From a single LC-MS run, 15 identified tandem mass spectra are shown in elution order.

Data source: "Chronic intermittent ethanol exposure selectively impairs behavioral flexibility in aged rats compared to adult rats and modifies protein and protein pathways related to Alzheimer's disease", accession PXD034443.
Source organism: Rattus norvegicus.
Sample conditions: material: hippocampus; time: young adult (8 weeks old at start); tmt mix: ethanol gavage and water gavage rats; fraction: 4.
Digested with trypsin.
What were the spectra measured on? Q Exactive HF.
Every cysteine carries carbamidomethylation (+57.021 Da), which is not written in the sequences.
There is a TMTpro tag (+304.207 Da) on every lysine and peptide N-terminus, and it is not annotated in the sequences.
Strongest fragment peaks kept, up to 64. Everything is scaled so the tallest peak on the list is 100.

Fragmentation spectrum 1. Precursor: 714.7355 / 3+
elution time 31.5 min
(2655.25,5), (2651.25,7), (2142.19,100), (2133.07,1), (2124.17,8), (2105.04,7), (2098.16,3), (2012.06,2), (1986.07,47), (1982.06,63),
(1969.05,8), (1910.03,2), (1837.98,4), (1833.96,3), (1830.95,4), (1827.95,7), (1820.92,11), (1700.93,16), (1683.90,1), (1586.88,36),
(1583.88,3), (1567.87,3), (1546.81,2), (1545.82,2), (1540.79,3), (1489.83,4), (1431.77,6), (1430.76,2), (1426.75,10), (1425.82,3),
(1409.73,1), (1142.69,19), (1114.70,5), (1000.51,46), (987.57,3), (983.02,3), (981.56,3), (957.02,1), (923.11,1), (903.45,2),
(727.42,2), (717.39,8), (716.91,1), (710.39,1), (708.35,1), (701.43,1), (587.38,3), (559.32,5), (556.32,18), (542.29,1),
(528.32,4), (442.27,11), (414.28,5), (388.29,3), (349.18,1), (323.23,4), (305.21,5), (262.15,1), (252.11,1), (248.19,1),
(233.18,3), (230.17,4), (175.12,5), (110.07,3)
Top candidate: HNPGKPGEGTPISSR (prob. 99%)
Molecular formula: C80[13C]14H154N24[15N]4O28
Error: +0.4 ppm
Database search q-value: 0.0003
Fragment annotation:
175.12  y1
262.15  y2
349.18  y3
559.32  y5
717.39  y7
903.45  y9
1000.51  y10
716.91  y11 2+
1489.83  y12
1586.88  y13
1700.93  y14
442.27  b1
556.32  b2
710.39  b4
1142.69  b5
1425.82  b8
1583.88  b10
542.29  y5-NH3
1683.90  y14-NH3
414.28  a1
528.32  a2
1114.70  a5
2142.19  precursor
587.38  int PGK
701.43  int NPGK
110.07  immonium H
305.21  tag ion

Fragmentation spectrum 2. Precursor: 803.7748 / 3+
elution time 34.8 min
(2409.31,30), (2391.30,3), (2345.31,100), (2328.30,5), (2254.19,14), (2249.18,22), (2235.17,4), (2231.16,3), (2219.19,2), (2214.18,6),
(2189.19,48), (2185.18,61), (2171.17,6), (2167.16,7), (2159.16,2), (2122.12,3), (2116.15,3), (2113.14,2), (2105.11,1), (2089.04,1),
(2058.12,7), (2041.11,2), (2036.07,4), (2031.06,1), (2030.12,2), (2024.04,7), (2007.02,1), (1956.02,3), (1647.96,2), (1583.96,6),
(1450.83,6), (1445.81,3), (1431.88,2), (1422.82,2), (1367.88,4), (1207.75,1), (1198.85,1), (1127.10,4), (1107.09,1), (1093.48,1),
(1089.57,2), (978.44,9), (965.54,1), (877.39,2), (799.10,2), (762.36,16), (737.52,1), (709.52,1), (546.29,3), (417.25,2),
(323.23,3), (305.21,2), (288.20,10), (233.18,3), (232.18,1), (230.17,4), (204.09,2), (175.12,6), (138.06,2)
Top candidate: KM[Oxidation]KDTDSEEEIR (prob. 90%)
Molecular formula: C83[13C]21H176N20[15N]6O35S
Error: -0.5 ppm
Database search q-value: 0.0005
Fragment annotation:
175.12  y1
288.20  y2
417.25  y3
546.29  y4
762.36  y6
877.39  y7
978.44  y8
737.52  b1
1431.88  b4
1647.96  b6
2122.12  b10
1367.88  b4-CH4SO
1583.96  b6-CH4SO
2058.12  b10-CH4SO
2105.11  b10-NH3
709.52  a1
2409.31  precursor
305.21  tag ion

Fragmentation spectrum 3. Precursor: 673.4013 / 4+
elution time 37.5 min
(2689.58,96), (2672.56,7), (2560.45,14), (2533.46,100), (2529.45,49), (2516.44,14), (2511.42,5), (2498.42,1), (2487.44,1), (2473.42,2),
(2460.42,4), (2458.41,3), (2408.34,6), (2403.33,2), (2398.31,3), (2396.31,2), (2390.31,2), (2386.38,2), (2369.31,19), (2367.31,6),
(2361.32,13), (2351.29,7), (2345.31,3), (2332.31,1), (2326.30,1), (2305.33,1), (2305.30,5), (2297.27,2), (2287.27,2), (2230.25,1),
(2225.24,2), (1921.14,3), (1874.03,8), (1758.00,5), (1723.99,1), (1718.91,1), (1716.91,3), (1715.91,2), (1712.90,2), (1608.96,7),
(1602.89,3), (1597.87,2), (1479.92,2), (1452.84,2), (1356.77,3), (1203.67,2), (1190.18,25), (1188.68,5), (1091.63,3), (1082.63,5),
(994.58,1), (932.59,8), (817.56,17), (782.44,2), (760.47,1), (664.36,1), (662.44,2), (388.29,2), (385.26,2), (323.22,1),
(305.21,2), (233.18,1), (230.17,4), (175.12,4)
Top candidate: TKEDEKDDKPIR (prob. 90%)
Molecular formula: C93[13C]28H204N22[15N]8O36
Error: +0.2 ppm
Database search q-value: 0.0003
Organism: Rattus norvegicus
Fragment annotation:
175.12  y1
385.26  y3
817.56  y4
932.59  y5
1479.92  y7
1608.96  y8
1723.99  y9
1082.63  b4
1874.03  b8
2386.38  b10-NH3
305.21  tag ion

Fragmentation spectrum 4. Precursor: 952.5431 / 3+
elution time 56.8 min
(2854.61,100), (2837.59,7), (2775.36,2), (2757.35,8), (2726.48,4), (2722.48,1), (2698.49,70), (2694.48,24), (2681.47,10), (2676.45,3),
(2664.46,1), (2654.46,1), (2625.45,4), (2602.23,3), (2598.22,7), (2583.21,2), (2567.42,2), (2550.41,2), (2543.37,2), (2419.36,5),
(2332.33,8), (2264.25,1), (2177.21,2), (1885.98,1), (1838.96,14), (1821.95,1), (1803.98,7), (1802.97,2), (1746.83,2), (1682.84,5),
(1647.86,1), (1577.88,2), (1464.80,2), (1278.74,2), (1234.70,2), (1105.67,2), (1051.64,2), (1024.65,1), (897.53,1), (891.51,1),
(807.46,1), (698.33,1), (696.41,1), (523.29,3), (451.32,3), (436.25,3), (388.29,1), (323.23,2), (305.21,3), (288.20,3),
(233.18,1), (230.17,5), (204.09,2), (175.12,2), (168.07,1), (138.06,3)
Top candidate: MSPKPELTEEQKQEIR (prob. 90%)
Molecular formula: C106[13C]21H214N26[15N]6O38S
Error: +1.1 ppm
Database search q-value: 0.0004
Organism: Rattus norvegicus
Fragment annotation:
175.12  y1
288.20  y2
1105.67  y6
1234.70  y7
1464.80  y9
1577.88  y10
1803.98  y12
807.46  y15 3+
436.25  b1
523.29  b2
1278.74  b6
696.41  b7 2+
2550.41  b14-H2O
2664.46  b15-NH3
305.21  tag ion

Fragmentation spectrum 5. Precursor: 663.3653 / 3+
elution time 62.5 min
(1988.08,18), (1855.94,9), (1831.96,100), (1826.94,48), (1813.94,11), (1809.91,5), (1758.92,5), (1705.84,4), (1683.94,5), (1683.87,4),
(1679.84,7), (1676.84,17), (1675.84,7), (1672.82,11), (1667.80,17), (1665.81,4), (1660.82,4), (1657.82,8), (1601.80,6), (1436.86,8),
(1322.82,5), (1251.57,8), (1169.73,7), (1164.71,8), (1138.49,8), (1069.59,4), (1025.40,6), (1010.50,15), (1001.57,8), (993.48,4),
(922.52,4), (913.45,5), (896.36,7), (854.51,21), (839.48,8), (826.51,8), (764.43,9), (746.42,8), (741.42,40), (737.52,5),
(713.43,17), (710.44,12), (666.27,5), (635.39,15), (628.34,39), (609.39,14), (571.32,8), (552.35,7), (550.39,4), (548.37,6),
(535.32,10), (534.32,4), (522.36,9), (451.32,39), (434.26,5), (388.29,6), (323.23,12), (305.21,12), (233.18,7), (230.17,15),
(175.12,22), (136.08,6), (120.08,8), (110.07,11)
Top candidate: KIIETENMMDR (prob. 90%)
Molecular formula: C72[13C]14H148N18[15N]4O26S2
Error: +0.7 ppm
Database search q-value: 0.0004
Organism: Rattus norvegicus
Fragment annotation:
175.12  y1
666.27  y5
896.36  y7
1025.40  y8
1138.49  y9
1251.57  y10
737.52  b1
1322.82  b6
1436.86  b7
1988.08  precursor
305.21  tag ion
Looks chimeric with: EHGLIFM[Oxidation]ETSAK, 3+, precursor 663.03. Ions: y1 451.32, y2 522.36, b2 571.32, y3 609.39, b3 628.34, y4 710.44, b4 741.42, y5 839.48, b5 854.51, b6 1001.57

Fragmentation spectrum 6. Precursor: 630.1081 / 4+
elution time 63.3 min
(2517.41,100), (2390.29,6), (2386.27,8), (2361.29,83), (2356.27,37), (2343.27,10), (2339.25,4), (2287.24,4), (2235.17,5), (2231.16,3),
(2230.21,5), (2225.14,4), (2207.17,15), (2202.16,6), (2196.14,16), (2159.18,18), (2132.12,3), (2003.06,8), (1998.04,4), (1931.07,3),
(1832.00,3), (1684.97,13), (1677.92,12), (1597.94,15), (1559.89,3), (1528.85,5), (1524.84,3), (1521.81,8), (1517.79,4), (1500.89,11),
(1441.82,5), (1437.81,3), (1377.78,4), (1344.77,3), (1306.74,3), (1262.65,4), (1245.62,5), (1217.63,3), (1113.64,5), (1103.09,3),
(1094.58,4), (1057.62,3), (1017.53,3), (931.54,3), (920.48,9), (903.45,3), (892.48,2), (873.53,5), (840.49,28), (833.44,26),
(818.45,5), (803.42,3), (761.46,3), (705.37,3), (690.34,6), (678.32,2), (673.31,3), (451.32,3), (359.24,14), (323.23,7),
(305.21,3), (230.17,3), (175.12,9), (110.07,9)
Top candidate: REQDSPPMKPGVLDAIR (prob. 99%)
Molecular formula: C97[13C]14H187N27[15N]4O32S
Error: +0.1 ppm
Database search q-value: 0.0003
Organism: Rattus norvegicus
Fragment annotation:
175.12  y1
359.24  y3
840.49  y8
1500.89  y11
1597.94  y12
1684.97  y13
833.44  b4
920.48  b5
1017.53  b6
1245.62  b8
1677.92  b9
1832.00  b11
1931.07  b12
2159.18  b14
2230.21  b15
903.45  b5-NH3
892.48  a5
1217.63  a8
2517.41  precursor
305.21  tag ion

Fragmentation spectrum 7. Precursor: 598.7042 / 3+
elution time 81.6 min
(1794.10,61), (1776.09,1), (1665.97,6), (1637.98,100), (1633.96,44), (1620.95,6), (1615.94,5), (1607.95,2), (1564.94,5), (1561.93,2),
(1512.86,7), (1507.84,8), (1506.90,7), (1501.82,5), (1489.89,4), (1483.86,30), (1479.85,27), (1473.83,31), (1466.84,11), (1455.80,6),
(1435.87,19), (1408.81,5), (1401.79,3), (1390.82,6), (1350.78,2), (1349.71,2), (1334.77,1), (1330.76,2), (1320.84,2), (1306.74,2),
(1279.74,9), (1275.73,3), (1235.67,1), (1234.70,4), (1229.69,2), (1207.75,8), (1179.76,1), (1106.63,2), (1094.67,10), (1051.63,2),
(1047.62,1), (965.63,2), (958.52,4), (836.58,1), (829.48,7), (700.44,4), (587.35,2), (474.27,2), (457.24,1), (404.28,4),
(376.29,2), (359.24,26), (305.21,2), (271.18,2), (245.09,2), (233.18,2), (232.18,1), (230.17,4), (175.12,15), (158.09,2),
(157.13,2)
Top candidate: VKEEIIDAIR (prob. 99%)
Molecular formula: C68[13C]14H142N16[15N]4O23
Error: -0.0 ppm
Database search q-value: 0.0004
Fragment annotation:
175.12  y1
359.24  y3
474.27  y4
587.35  y5
700.44  y6
829.48  y7
958.52  y8
1390.82  y9
404.28  b1
836.58  b2
965.63  b3
1094.67  b4
1207.75  b5
1320.84  b6
1435.87  b7
1506.90  b8
158.09  y1-NH3
271.18  y2-NH3
457.24  y4-NH3
376.29  a1
1179.76  a5
1794.10  precursor
305.21  tag ion

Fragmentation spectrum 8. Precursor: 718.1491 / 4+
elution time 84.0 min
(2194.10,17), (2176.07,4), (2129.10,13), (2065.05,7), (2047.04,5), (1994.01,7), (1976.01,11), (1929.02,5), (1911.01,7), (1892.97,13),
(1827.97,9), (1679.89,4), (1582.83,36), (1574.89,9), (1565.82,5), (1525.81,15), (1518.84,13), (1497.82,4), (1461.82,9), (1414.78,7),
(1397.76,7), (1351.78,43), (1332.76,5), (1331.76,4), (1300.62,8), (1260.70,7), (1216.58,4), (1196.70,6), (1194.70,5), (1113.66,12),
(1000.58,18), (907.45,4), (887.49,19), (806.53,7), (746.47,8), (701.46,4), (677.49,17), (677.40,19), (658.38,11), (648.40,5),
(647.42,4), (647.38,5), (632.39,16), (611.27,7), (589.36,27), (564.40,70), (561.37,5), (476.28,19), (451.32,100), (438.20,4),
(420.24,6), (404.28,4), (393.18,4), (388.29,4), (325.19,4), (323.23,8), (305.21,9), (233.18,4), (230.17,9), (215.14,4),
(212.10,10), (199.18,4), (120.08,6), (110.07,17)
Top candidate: GNLSPNLLM[Oxidation]HQGPPDTAELIK (prob. 99%)
Molecular formula: C114[13C]14H211N29[15N]4O38S
Error: +0.3 ppm
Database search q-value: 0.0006
Organism: Rattus norvegicus
Fragment annotation:
451.32  y1
564.40  y2
677.49  y3
806.53  y4
476.28  b2
589.36  b3
887.49  b6
1000.58  b7
1113.66  b8
1260.70  b9
1397.76  b10
1525.81  b11
1582.83  b12
1679.89  b13
658.38  b4-H2O
1196.70  b9-CH4SO
1461.82  b11-CH4SO
1518.84  b12-CH4SO
1565.82  b12-NH3
1827.97  b15-CH4SO
1929.02  b16-CH4SO
1976.01  b16-NH3
2047.04  b17-NH3
2129.10  b18-CH4SO
2176.07  b18-NH3
561.37  a3
1497.82  a11
212.10  int PN
325.19  int PNL
611.27  int PPDTAE
110.07  immonium H
305.21  tag ion

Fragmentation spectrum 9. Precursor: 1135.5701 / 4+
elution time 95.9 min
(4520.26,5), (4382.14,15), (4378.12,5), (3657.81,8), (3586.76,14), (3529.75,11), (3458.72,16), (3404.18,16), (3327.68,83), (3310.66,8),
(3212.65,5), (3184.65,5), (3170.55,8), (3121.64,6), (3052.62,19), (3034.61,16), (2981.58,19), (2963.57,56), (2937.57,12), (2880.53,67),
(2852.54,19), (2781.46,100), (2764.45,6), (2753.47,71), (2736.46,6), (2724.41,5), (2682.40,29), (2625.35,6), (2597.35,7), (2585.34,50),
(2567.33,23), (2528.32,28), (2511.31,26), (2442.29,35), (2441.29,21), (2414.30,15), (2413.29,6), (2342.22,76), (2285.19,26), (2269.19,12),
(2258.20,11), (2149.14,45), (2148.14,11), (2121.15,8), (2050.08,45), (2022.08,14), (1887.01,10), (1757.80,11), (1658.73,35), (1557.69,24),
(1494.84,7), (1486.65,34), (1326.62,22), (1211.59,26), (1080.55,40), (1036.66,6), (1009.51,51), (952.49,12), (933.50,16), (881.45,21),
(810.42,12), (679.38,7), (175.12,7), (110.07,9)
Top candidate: IRDEDKESTFGYVHGVSGPVVTACDMAGAAMYELVR (prob. 99%)
Molecular formula: C185[13C]14H314N48[15N]4O62S3
Error: -0.4 ppm
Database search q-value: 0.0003
Organism: Rattus norvegicus
Fragment annotation:
175.12  y1
679.38  y5
810.42  y6
881.45  y7
952.49  y8
1009.51  y9
1080.55  y10
1211.59  y11
1326.62  y12
1486.65  y13
1557.69  y14
1658.73  y15
1757.80  y16
933.50  b5
1494.84  b7
1887.01  b11
2050.08  b12
2149.14  b13
2442.29  b16
2269.19  b14-NH3
2511.31  b17-H2O
2764.45  b20-H2O
3310.66  b25-H2O
2022.08  a12
2121.15  a13
2414.30  a16
110.07  immonium H

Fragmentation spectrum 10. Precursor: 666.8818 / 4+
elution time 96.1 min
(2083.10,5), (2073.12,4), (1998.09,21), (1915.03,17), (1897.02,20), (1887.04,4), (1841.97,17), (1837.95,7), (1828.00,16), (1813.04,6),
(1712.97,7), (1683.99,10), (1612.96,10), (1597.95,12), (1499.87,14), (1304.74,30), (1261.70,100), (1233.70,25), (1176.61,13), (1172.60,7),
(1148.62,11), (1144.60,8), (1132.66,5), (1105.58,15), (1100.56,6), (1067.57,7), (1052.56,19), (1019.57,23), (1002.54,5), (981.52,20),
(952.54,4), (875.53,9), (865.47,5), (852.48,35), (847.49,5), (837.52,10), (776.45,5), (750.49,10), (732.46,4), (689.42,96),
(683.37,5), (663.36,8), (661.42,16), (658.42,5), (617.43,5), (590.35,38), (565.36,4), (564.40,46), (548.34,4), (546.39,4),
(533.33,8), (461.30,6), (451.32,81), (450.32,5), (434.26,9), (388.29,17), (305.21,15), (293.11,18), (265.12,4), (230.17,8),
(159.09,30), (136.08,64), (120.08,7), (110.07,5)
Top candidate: EVGVYEALKDDSWLK (prob. 99%)
Molecular formula: C104[13C]21H197N21[15N]6O35
Error: -0.4 ppm
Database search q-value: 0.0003
Organism: Rattus norvegicus
Fragment annotation:
451.32  y1
564.40  y2
750.49  y3
837.52  y4
952.54  y5
1067.57  y6
1499.87  y7
1612.96  y8
1683.99  y9
1813.04  y10
434.26  b1
533.33  b2
590.35  b3
689.42  b4
852.48  b5
981.52  b6
1052.56  b7
1597.95  b9
1712.97  b10
1828.00  b11
1915.03  b12
546.39  y2-H2O
1897.02  b12-H2O
2083.10  b13-H2O
661.42  a4
1887.04  a12
265.12  int YE-CO
293.11  int YE
548.34  int KD
617.43  int ALK
663.36  int KDD
732.46  int ALKD
776.45  int LKDD
136.08  immonium Y
159.09  immonium W
305.21  tag ion

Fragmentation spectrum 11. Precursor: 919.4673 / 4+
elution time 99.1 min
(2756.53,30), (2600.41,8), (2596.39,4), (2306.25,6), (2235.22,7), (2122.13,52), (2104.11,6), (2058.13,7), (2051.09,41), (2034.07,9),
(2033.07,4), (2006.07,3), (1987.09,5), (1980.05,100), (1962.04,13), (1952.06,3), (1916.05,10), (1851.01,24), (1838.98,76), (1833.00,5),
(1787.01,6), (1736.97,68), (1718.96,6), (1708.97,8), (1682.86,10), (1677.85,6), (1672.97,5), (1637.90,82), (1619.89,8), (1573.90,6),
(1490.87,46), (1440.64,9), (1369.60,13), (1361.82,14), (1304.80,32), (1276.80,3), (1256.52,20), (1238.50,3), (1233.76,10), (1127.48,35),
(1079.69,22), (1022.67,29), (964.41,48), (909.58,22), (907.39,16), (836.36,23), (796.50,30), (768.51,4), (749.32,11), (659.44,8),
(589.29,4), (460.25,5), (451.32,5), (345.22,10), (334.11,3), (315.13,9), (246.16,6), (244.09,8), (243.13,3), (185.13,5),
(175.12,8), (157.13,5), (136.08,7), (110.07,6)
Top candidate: ILGAHILGPGAGEM[Oxidation]VNEAALALEYGASCEDVAR (prob. 99%)
Molecular formula: C152[13C]7H257N41[15N]2O52S2
Error: -0.1 ppm
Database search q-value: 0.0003
Organism: Rattus norvegicus
Fragment annotation:
175.12  y1
246.16  y2
345.22  y3
460.25  y4
589.29  y5
749.32  y6
836.36  y7
907.39  y8
964.41  y9
1127.48  y10
1256.52  y11
1369.60  y12
1440.64  y13
659.44  b4
796.50  b5
909.58  b6
1022.67  b7
1079.69  b8
1233.76  b10
1304.80  b11
1361.82  b12
1490.87  b13
1637.90  b14
1736.97  b15
1851.01  b16
1980.05  b17
2051.09  b18
2122.13  b19
2235.22  b20
2306.25  b21
1238.50  y11-H2O
1573.90  b14-CH4SO
1619.89  b14-H2O
1672.97  b15-CH4SO
1718.96  b15-H2O
1787.01  b16-CH4SO
1833.00  b16-H2O
1916.05  b17-CH4SO
1962.04  b17-H2O
1987.09  b18-CH4SO
2033.07  b18-H2O
2034.07  b18-NH3
2058.13  b19-CH4SO
2104.11  b19-H2O
768.51  a5
1276.80  a11
1708.97  a15
1952.06  a17
157.13  int AL-CO
185.13  int AL
243.13  int LE
244.09  int NE
315.13  int NEA
334.11  int GEM[Oxidation]
110.07  immonium H
136.08  immonium Y

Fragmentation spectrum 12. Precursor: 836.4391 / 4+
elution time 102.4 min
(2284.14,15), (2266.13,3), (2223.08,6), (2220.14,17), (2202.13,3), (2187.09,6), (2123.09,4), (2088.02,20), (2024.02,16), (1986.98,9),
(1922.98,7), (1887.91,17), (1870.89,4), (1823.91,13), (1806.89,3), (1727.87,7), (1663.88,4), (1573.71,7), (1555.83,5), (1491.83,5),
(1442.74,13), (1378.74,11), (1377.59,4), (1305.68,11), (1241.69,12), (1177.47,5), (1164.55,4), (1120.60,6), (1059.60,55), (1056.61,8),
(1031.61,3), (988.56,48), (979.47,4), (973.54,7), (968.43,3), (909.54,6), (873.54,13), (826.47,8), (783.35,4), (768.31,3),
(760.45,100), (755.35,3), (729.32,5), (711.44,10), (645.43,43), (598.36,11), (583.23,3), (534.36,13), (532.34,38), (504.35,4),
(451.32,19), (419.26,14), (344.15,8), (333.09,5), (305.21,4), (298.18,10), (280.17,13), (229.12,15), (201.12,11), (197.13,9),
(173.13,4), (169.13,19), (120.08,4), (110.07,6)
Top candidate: NLLDIDAPVTVCGDIHGQFFDLM[Oxidation]K (prob. 99%)
Molecular formula: C137[13C]14H238N32[15N]4O44S2
Error: -0.4 ppm
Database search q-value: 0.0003
Organism: Rattus norvegicus
Fragment annotation:
451.32  y1
598.36  y2
711.44  y3
826.47  y4
973.54  y5
1120.60  y6
1305.68  y8
1442.74  y9
1555.83  y10
1727.87  y12
1887.91  y13
1986.98  y14
2088.02  y15
2187.09  y16
2284.14  y17
419.26  b1
532.34  b2
645.43  b3
760.45  b4
873.54  b5
988.56  b6
1059.60  b7
534.36  y2-CH4SO
909.54  y5-CH4SO
1056.61  y6-CH4SO
1241.69  y8-CH4SO
1378.74  y9-CH4SO
1491.83  y10-CH4SO
1663.88  y12-CH4SO
1823.91  y13-CH4SO
1870.89  y13-NH3
1922.98  y14-CH4SO
2024.02  y15-CH4SO
2123.09  y16-CH4SO
2220.14  y17-CH4SO
2266.13  y17-H2O
504.35  a2
1031.61  a7
169.13  int PV-CO
173.13  int VT-CO
197.13  int PV
201.12  int VT
229.12  int LD
280.17  int PVT-H2O
298.18  int PVT
333.09  int CGD
344.15  int DID
110.07  immonium H
120.08  immonium F
305.21  tag ion

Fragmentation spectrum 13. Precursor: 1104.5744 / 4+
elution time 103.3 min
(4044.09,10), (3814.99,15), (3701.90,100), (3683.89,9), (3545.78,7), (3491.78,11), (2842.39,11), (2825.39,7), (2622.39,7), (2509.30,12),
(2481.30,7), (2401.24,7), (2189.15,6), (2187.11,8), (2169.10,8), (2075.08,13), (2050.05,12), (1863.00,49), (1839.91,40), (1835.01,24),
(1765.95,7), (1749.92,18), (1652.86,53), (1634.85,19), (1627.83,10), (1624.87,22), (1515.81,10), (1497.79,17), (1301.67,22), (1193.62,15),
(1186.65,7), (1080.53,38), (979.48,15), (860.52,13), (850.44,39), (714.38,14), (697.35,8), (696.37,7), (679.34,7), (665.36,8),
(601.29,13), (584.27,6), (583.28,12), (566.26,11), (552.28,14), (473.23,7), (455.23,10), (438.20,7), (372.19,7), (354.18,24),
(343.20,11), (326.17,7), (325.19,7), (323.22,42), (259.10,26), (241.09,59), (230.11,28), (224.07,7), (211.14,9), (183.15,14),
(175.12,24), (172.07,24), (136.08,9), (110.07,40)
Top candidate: NGSITQIPILTMPNDDITHPIPDLTGYITEGQIYVDR (prob. 90%)
Molecular formula: C190[13C]7H313N47[15N]2O63S
Error: -0.1 ppm
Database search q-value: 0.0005
Organism: Rattus norvegicus
Fragment annotation:
175.12  y1
552.28  y4
665.36  y5
850.44  y7
979.48  y8
1080.53  y9
1193.62  y10
1627.83  y14
1839.91  y16
2050.05  y18
2187.11  y19
2401.24  y21
2842.39  y25
372.19  y3-NH3
2169.10  y19-H2O
325.19  int ITQ-H2O
343.20  int ITQ
110.07  immonium H
136.08  immonium Y

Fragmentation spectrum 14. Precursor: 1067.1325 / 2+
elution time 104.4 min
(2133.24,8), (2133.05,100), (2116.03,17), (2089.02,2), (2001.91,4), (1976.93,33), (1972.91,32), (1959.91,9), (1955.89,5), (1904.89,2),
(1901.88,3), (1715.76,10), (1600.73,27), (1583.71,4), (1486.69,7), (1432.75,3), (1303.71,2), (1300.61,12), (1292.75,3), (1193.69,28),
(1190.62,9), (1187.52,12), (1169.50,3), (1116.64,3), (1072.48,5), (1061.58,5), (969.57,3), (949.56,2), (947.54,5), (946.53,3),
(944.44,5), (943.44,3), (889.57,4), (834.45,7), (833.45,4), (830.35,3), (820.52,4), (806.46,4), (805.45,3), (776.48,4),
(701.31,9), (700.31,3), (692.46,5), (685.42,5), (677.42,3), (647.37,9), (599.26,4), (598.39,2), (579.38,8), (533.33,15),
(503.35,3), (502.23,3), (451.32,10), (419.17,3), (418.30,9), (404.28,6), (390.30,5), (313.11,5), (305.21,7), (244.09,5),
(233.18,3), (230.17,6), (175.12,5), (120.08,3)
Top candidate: VVSSVLQFGNISFK (prob. 90%)
Molecular formula: C87[13C]14H163N19[15N]4O26
Error: +0.6 ppm
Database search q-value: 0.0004
Fragment annotation:
451.32  y1
598.39  y2
685.42  y3
969.57  y6
1116.64  y7
404.28  b1
503.35  b2
677.42  b4
776.48  b5
889.57  b6
2133.24  precursor
120.08  immonium F
305.21  tag ion
Looks chimeric with: LDNWLNELETYCTR, 2+, precursor 1066.03. Ions: y1 175.12, b2 533.33, y4 599.26, b3 647.37, y5 700.31, b4 833.45, b5 946.53

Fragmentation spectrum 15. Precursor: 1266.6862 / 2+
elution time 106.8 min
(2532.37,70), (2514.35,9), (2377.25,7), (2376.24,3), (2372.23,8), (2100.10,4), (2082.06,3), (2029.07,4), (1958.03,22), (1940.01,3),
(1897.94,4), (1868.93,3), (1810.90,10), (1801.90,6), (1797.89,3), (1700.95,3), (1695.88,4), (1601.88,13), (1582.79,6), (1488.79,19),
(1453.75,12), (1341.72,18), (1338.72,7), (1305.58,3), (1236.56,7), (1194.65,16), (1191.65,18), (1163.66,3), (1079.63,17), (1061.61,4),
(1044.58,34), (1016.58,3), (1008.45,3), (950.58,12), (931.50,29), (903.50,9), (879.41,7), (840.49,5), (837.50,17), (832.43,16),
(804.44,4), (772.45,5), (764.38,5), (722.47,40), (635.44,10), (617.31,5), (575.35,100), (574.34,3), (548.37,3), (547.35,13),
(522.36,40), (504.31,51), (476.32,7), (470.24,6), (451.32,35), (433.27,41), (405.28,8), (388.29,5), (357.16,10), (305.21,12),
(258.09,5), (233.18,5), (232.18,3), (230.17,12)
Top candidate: QAAPCVLFFDELDSIAK (prob. 99%)
Molecular formula: C103[13C]14H184N22[15N]4O33S
Error: -0.5 ppm
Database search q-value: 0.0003
Organism: Rattus norvegicus
Fragment annotation:
451.32  y1
522.36  y2
635.44  y3
722.47  y4
837.50  y5
950.58  y6
1079.63  y7
1194.65  y8
1341.72  y9
1488.79  y10
1601.88  y11
1700.95  y12
1958.03  y14
2029.07  y15
2100.10  y16
433.27  b1
504.31  b2
575.35  b3
832.43  b5
931.50  b6
1044.58  b7
1191.65  b8
1338.72  b9
1453.75  b10
1582.79  b11
1695.88  b12
1810.90  b13
1897.94  b14
2082.06  b16
1061.61  y7-H2O
1940.01  y14-H2O
405.28  a1
476.32  a2
547.35  a3
804.44  a5
903.50  a6
1016.58  a7
1163.66  a8
2532.37  precursor
258.09  int PC
357.16  int PCV
470.24  int PCVL
617.31  int PCVLF
764.38  int PCVLFF
305.21  tag ion